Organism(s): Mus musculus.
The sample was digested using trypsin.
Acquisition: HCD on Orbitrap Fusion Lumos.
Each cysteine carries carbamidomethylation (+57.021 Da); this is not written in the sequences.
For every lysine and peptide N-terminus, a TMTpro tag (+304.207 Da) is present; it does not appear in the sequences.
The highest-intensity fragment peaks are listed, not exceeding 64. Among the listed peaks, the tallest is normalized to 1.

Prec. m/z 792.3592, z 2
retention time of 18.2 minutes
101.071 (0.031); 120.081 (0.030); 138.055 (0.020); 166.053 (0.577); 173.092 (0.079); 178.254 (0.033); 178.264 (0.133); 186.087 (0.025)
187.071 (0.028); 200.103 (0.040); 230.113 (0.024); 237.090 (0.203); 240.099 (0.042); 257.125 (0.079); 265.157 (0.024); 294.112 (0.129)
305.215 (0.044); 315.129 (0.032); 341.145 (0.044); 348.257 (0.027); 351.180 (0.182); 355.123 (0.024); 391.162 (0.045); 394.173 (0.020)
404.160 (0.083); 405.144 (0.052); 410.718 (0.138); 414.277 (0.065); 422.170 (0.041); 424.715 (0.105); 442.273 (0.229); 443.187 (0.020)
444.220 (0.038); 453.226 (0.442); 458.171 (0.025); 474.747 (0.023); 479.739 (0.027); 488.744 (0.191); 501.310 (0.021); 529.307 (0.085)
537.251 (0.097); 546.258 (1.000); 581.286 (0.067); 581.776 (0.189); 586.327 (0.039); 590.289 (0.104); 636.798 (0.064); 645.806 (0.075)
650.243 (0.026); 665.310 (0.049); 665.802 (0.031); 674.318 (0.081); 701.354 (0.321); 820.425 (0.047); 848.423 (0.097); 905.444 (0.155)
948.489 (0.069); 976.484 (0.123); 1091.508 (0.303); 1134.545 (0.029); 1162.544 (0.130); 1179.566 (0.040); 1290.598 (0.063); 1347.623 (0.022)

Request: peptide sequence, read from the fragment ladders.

The precursor sits at m/z 792.3592 with charge 2+, so the neutral mass is 1582.704 Da.

y series (read from the C-terminus; start 19.018, water plus a proton):
y1 166.053: +147.035 = M(+15.99)
y2 237.090: +71.037 = A
y3 294.112: +57.022 = G
y4 422.170: +128.058 = Q
MH+ - last y ion: 1161.54 = a stretch that the mass alone does not identify

In the b series, reading runs from the N-terminus and begins at a proton (1.007):
b1 442.273: +441.266 = H with the terminal +304.21
b2 529.307: +87.034 = S
b3 586.327: +57.020 = G
b4 701.354: +115.027 = D
b5 848.423: +147.069 = F
b6 905.444: +57.021 = G
b7 976.484: +71.040 = A
b8 1091.508: +115.024 = D
b9 1162.544: +71.036 = A
b10 1290.598: +128.054 = Q
b11 1347.623: +57.025 = G
Interval from the last b ion to the full peptide (MH+ less H2O): 218.08 = a gap (could be A + M(+15.99), or M + S, in either order)

HSGDFGADAQGAM(+15.99) matches; calculated mass 1582.701 Da.

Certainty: 99%
Peak assignments:
  546.258 b8 2+
  166.053 y1
  453.226 b6 2+
  701.354 b4
  1091.508 b8
  442.273 b1
  237.090 y2
  488.744 b7 2+
  581.776 b9 2+
  905.444 b6
  1162.544 b9
  294.112 y3
  976.484 b7
  537.251 b8-H2O 2+
  848.423 b5
  529.307 b2
  404.160 y4-H2O
  674.318 b11 2+
  173.092 y2-CH4SO
  257.125 int(AQG)
  645.806 b10 2+
  948.489 a7
  414.277 a1
  636.798 b10-H2O 2+
  1290.598 b10
  405.144 y4-NH3
  665.310 b11-H2O 2+
  820.425 a5
  391.162 int(DFGA)
  305.215 intact tag
  422.170 y4
  200.103 int(AQ)
  586.327 b3
  444.220 b6-H2O 2+
  315.129 int(DAQ)
  101.071 immonium Q
  665.802 b11-NH3 2+
  120.081 immonium F
  1134.545 a9
  187.071 int(AD)
  479.739 b7-H2O 2+
  186.087 int(QG)
  230.113 y3-CH4SO
  1347.623 b11
  501.310 a2